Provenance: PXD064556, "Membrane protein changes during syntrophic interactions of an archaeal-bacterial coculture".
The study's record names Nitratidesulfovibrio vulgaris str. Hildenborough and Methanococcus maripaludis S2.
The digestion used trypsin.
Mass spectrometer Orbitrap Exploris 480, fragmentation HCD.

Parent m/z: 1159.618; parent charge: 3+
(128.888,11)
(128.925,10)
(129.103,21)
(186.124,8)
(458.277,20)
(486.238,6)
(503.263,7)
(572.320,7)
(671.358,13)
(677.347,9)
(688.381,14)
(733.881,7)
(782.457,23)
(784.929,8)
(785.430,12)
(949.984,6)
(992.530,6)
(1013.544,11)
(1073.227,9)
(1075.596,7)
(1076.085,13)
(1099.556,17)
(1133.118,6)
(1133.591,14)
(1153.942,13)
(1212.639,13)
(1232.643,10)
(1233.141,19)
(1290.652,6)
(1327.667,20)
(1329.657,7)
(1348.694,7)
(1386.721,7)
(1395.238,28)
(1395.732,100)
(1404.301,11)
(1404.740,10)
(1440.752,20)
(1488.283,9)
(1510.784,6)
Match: IFNGAGKPLDGGPEIIAEEKLDIN[-17.0265]GYPLNPVSR
Match confidence: 40%
Could also be: other [60%]
Annotated peaks: 1395.238 (y26++) | 782.457 (y7+) | 458.277 (y4+) | 1327.667 (y12+) | 1440.752 (y13+) | 1233.141 (y23++ isotope) | 1099.556 (y10+) | 688.381 (b7+) | 1153.942 (precursor-NH3+++) | 1212.639 (y11+) | 671.358 (b7-NH3+) | 785.430 (b8+) | 1013.544 (b10+) | 1232.643 (y23++) | 677.347 (b14++) | 186.124 (internal GK) | 784.929 (y14++) | 1075.596 (b21++) | 503.263 (b5+) | 733.881 (b15++) | 572.320 (y5+) | 1386.721 (y26-NH3++) | 486.238 (b5-NH3+)